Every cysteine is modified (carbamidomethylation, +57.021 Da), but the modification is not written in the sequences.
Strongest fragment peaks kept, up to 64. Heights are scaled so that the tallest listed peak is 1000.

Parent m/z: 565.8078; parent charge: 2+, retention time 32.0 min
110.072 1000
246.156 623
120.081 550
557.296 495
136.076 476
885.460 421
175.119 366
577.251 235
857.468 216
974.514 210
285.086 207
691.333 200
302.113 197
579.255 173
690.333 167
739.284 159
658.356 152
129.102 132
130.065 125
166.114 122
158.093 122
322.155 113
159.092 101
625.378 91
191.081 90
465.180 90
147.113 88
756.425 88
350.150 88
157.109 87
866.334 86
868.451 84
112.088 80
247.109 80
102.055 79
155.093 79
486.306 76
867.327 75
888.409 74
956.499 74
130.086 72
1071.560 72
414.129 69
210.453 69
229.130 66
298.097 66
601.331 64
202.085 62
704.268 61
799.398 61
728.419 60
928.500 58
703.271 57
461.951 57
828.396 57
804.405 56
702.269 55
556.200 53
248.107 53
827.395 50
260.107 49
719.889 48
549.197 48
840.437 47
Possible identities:
#1 RGLIQGMEAR | very strong, 99%
Modifications: none
Error: -1.4 ppm
Matched intensity: 34%
Cleavages seen: 6 of 9
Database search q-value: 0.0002
From protein: Elongation factor G (fusA, Q18CF4)
Residues: 625-634
Taxon: Clostridioides difficile
Neutral mass: 1129.601 Da
Stretches of unproven order: G2-L3, I4-G6
Matched peaks:
175.119,y1
246.156,y2
804.405,y7
974.514,y9
625.378,b6
756.425,b7
885.460,b8
956.499,b9
157.109,y1-H2O
158.093,y1-NH3
229.130,y2-NH3
728.419,a7
857.468,a8
928.500,a9
557.296,precursor-NH3(2+)
102.055,immonium E
112.088,immonium R-NH3
Probable co-eluting peptide: HCEGAFYHLGCANR (3+, m/z 564.58): b2 298.097, y5 577.251, y6 690.333, b6 702.269, y7 827.395

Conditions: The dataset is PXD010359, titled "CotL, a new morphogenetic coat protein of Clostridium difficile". The sample analysed here came from Clostridioides difficile 630. The study characterises CotL, a spore coat protein of Clostridioides difficile needed for assembly of the spore coat and exosporium. Shotgun proteomics of purified spores was used to identify spore proteins. Only one run, from strain 630 spores, is deposited here. Recorded for this sample: strain: 630; material: spores; extract: total spore proteins, urea 8 M. Proteolysis: trypsin. The instrument in this experiment was Q Exactive HF; ions were fragmented by HCD.